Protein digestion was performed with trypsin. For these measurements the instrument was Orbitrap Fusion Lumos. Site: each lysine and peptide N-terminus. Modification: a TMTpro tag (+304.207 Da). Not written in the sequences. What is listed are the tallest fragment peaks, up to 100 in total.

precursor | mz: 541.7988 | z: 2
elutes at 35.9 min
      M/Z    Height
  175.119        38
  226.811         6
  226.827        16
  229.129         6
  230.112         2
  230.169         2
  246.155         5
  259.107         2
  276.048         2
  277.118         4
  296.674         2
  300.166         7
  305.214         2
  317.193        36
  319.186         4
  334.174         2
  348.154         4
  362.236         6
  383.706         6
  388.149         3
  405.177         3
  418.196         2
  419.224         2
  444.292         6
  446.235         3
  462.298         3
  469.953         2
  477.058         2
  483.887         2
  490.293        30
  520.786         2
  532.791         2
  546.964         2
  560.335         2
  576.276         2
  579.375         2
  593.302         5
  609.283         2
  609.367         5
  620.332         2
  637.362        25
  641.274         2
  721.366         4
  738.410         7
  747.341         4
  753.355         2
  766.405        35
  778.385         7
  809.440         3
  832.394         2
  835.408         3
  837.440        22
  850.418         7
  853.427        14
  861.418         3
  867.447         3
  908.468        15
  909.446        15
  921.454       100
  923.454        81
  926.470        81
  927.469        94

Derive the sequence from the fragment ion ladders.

Neutral mass 1081.583 Da (precursor m/z 541.7988, 2+).

Stepping through the y ions from the C-terminus, beginning from water plus a proton (19.018):
y1 175.119: +156.101 = R
y2 246.155: +71.036 = A
y3 317.193: +71.038 = A
y4 446.235: +129.042 = E
y5 593.302: +147.067 = F
y6 721.366: +128.064 = Q
Final y -> MH+: 361.22 = G with the terminal +304.21

b series, read from the N-terminus, starting from a proton (1.007):
b1 362.236: +361.229 = G with the terminal +304.21
b2 490.293: +128.057 = Q
b3 637.362: +147.069 = F
b4 766.405: +129.043 = E
b5 837.440: +71.035 = A
Remainder from the last b ion to MH+ minus water: 227.14 = a gap that may be A + R, or L/I + N, or Q + V (this step gives no order)

This spectrum was matched to GQFEAAR, which has a computed mass of 1081.584 Da.

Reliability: very strong
What each peak is: 175.119: y1, 317.193: y3, 766.405: b4, 490.293: b2, 637.362: b3, 837.440: b5, 738.410: a4, 300.166: y3-NH3, 362.236: b1, 229.129: y2-NH3, 246.155: y2, 609.367: a3, 593.302: y5, 721.366: y6, 348.154: FEA internal, 446.235: y4, 405.177: QFE internal, 462.298: a2, 305.214: cleaved tag, 532.791: precursor-H2O(2+), 576.276: y5-NH3, 620.332: b3-NH3